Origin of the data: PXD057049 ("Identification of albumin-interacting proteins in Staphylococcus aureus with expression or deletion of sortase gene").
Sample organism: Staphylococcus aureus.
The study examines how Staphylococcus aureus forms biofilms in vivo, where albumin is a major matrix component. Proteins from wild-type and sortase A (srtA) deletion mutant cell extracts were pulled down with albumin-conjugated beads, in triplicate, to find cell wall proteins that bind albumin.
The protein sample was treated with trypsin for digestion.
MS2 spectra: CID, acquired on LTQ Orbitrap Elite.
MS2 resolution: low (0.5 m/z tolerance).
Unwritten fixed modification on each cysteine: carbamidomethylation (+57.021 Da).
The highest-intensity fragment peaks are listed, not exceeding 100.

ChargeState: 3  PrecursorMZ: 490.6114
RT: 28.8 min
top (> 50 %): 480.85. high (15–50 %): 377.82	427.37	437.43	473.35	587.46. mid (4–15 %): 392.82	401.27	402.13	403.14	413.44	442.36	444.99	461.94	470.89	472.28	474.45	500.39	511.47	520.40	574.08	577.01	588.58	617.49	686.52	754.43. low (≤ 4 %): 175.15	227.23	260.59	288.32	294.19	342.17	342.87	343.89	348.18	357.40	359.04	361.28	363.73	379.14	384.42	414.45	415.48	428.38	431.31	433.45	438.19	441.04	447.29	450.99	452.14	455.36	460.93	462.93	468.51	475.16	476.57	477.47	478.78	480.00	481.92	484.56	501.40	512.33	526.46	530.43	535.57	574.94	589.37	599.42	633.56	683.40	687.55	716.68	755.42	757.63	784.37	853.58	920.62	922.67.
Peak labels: 288.32 y2 +LR | 599.42 y5 +IPT | 392.82 y7++ +AN | 442.36 y8++ +V | 587.46 b4 | 686.52 b5 +V | 427.37 b7-H2O++ | 588.58 b4 isotope | 687.55 b5 isotope
Best match: YFYIVANIPTLR (confidence 40%)